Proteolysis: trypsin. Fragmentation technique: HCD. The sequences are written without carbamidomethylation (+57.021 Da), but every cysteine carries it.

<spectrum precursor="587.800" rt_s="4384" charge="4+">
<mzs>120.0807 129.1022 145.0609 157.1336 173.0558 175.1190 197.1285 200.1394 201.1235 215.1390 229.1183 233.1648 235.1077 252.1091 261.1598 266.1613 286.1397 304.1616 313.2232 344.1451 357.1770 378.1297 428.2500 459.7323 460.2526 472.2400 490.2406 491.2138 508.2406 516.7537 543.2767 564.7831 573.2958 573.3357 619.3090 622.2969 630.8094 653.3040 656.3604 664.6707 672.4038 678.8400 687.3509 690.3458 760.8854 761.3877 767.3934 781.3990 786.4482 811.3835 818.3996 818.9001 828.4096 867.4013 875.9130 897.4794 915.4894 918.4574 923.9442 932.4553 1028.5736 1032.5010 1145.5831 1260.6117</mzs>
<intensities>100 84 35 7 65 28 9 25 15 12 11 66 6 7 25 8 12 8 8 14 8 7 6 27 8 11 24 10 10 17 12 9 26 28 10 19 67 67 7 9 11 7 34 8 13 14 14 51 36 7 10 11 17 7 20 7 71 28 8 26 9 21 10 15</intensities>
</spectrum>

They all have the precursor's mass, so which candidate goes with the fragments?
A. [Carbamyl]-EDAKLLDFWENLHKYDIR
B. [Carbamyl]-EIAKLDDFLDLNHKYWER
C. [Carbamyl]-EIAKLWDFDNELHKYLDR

Which one? B, [Carbamyl]-EIAKLDDFLDLNHKYWER. Matched fragment ions of the b and y series: 6 for A, 23 for B and 7 for C.

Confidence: almost certain, 99%
Annotated peaks: {"immonium F": 120.0807, "a1": 145.0609, "b1": 173.0558, "y1": 175.1190, "int(AK)": 200.1394, "int(LD-CO)": 201.1235, "int(LD)": 229.1183, "int(FL-CO)": 233.1648, "int(NH)": 252.1091, "int(FL)": 261.1598, "int(HK)": 266.1613, "b2": 286.1397, "y2": 304.1616, "int(IAK)": 313.2232, "int(LDD)": 344.1451, "b3": 357.1770, "int(DDF)": 378.1297, "int(AKLD)": 428.2500, "y6²⁺": 459.7323, "int(KLDD)": 472.2400, "y3": 490.2406, "int(LDDF)": 491.2138, "y7-NH3²⁺": 508.2406, "y7²⁺": 516.7537, "y8-NH3²⁺": 564.7831, "y8²⁺": 573.2958, "y9-NH3²⁺": 622.2969, "y9²⁺": 630.8094, "y4": 653.3040, "y15³⁺": 664.6707, "y10-NH3²⁺": 678.8400, "y10²⁺": 687.3509, "y11²⁺": 760.8854, "y11²⁺ iso1": 761.3877, "y5": 781.3990, "b7-NH3": 811.3835, "y12²⁺": 818.3996, "y12²⁺ iso1": 818.9001, "b7": 828.4096, "y13-NH3²⁺": 867.4013, "y13²⁺": 875.9130, "y6": 918.4574, "y14-NH3²⁺": 923.9442, "y14²⁺": 932.4553, "y7": 1032.5010, "y8": 1145.5831, "y9": 1260.6117}